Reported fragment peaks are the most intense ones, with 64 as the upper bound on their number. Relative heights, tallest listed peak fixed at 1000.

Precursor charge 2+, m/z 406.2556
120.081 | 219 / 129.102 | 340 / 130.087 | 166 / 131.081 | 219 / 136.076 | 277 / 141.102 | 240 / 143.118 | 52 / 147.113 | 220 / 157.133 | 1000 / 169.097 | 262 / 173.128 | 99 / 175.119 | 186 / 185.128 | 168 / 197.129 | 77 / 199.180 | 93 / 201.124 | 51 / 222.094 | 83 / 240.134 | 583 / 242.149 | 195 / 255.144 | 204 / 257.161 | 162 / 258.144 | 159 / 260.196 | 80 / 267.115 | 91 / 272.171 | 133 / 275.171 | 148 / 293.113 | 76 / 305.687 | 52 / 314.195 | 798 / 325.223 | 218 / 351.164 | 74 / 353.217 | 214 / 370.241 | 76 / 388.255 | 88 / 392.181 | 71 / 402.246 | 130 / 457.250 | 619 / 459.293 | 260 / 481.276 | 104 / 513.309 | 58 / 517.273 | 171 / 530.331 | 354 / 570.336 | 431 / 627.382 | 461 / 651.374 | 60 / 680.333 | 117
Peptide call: AIPAALQK
Match probability: 99%
Mods: none
Mass error: +0.4 ppm
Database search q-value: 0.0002
Cleavage: one end was not made by the enzyme
Residues whose order the peaks leave open: A1-I2
Marked peaks: a2+ = 157.13, y6++ = 314.20, internal PAA = 240.13, y6+ = 627.38, y5+ = 530.33, y1-H2O+ = 129.10, internal PA = 169.10, y4+ = 459.29, internal PA-CO = 141.10, y1+ = 147.11, a4+ = 325.22, b4+ = 353.22, internal LQ = 242.15, b2+ = 185.13, y1-NH3+ = 130.09, y2-H2O+ = 257.16, y2-NH3+ = 258.14, y2+ = 275.17, internal PAALQ = 481.28, y3+ = 388.26

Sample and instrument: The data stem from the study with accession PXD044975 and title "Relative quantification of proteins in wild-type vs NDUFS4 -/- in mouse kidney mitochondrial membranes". Organism of origin: Mus musculus. The study examines how loss of complex I subunit NDUFS4, in a mouse model of Leigh syndrome, affects complex I structure, assembly and function. This dataset gives label-free relative quantification of proteins in kidney mitochondrial membranes from wild-type and ndufs4 knockout littermates, with repeated injections of one sample per genotype. Experimental condition: material: kidney mitochondrial membranes; genotype: wild type; health: healthy; time: age 4-5 weeks. Digestion: trypsin. MS2 spectra: HCD, acquired on Q Exactive HF.